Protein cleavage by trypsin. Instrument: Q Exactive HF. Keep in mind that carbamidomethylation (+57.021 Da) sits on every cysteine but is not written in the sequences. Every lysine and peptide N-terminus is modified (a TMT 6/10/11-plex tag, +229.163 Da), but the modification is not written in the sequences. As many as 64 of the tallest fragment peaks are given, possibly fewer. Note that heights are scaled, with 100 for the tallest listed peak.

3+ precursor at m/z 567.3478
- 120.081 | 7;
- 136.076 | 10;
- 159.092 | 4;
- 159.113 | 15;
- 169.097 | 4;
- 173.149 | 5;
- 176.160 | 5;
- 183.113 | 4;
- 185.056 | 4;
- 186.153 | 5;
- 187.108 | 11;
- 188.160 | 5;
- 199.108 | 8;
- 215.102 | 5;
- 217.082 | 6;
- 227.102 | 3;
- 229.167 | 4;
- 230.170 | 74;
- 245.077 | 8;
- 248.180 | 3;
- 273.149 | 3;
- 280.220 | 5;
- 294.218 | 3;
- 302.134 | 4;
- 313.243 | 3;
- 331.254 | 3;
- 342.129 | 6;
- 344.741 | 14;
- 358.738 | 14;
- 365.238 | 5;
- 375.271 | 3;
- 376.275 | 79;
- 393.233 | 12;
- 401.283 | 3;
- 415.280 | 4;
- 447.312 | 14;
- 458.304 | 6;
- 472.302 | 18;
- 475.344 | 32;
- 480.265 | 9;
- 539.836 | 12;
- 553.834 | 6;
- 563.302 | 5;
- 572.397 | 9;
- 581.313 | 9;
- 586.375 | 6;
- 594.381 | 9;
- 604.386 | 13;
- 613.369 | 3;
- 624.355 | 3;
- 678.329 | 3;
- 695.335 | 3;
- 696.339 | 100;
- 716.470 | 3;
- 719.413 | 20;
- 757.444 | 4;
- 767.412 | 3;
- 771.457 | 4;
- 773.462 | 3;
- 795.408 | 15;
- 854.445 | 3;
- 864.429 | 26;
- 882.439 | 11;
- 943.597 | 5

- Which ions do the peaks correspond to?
  y1 at 376.28, y2 at 447.31, y3 at 594.38, y4 at 757.44, b1++ at 294.22, b2 at 716.47, b2++ at 358.74, b3++ at 415.28, b4 at 943.60, b4++ at 472.30, b5++ at 553.83, imm(F) at 120.08, imm(Y) at 136.08, tag ion at 230.17

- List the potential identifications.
  KELNYFAK, confident, 99%
Probable second peptide in the scan: YSTDVSVDEVK (3+), giving y2 at 475.34, b2 at 480.27, b3 at 581.31, y3 at 604.39, b4 at 696.34, y4 at 719.41, b5 at 795.41, b6 at 882.44